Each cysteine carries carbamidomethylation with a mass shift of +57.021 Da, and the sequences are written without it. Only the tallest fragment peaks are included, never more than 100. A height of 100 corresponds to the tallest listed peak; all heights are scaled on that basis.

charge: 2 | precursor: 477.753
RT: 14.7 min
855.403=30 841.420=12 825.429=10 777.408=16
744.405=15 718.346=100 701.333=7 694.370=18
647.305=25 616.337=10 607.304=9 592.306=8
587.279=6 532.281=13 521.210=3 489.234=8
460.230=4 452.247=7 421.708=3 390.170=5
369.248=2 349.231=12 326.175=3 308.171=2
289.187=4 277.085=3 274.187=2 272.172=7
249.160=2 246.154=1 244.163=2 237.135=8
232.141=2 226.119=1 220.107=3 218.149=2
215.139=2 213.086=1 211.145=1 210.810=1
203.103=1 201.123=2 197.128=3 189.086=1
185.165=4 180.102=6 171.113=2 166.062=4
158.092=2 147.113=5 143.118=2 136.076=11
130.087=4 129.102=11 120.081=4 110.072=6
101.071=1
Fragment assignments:
mz,ion
129.102,y1-H2O
130.087,y1-NH3
136.076,Imm-Y
147.113,y1
197.128,b2-CH4SO
201.123,y2-NH3
218.149,y2
289.187,y3
390.170,b3
452.247,y4
694.370,y6
777.408,y7-CH4SO
841.420,y7
Proposed sequence: IM(+15.99)ELYAAK (secure, 99%)
Modifications: oxidation on M2 | Calculated mass: 953.4892 Da | Backbone bonds with an ion: 7 of 7 | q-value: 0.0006 | Species: Chlamydomonas reinhardtii | Precursor neutral mass: 953.491 Da | Order not fixed by the main ion series: none

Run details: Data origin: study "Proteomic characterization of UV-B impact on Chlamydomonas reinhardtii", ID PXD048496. The sample material stems from Chlamydomonas reinhardtii. Sample details: material: cells, membrane-enriched pellet; treatment: control (UV-B blocked); time: 16 h; medium: High Salt Medium. The enzyme used for digestion was trypsin. Run on Q Exactive HF.